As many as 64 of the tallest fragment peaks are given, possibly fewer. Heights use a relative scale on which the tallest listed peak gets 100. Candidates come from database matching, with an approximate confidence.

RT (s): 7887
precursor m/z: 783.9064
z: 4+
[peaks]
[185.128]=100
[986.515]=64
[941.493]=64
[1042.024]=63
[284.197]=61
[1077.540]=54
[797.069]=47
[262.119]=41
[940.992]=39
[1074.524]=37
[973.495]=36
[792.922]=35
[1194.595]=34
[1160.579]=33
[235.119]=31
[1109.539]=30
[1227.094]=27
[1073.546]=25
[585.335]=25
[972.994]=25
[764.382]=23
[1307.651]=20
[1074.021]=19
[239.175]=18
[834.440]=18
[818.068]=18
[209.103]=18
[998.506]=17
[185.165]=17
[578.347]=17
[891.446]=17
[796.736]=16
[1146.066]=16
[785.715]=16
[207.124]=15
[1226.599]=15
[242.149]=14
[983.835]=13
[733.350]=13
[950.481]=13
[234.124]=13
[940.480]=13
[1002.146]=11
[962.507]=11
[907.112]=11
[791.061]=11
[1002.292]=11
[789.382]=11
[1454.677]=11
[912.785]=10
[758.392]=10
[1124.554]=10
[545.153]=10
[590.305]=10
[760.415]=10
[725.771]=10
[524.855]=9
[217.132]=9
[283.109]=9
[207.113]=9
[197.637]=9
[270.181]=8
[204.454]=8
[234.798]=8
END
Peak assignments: {"b2": 185.128, "y18-CH4SO++ M+1": 941.493, "y20-CH4SO++": 1042.024, "b3": 284.197, "y21-CH4SO++": 1077.540, "y18-CH4SO++": 940.992, "y20++ M+1": 1074.524, "y18++ M+1": 973.495, "y14++": 792.922, "y23-CH4SO++": 1194.595, "y21++": 1109.539, "y23++ M+1": 1227.094, "y5": 585.335, "y18++": 972.994, "y20++": 1074.021, "y23+++": 818.068, "y10++": 578.347, "y22+++": 785.715, "y23++": 1226.599, "y27+++": 950.481, "y26+++": 912.785, "int VLG": 270.181}
Top candidate: IAVLGLNPHASDGGVM(+15.99)GNEETTVIRPAIER
Probability: 90%
Elemental formula: C133H222N40O45S
Calculated monoisotopic mass: 3131.6033 Da
Share of listed intensity explained: 52%
Cleavages seen: 11 of 29
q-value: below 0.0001
From protein: Pyridoxal phosphate biosynthetic protein PdxA (pdxA, Q8KEU1)
Location: 205-234
Measured neutral mass: 3131.596 Da
Order not shown by the fragments: I1-A2, G5-N7, S11-D12, G13-M16, G17-E20, T21-R25, P26-R30

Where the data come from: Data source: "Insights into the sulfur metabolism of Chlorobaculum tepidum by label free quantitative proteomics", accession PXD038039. Sample: Chlorobaculum tepidum TLS. Experimental condition: material: whole cell lysate; time: 40 hours post incubation. Cleaved with trypsin. Precursor fragmentation: HCD.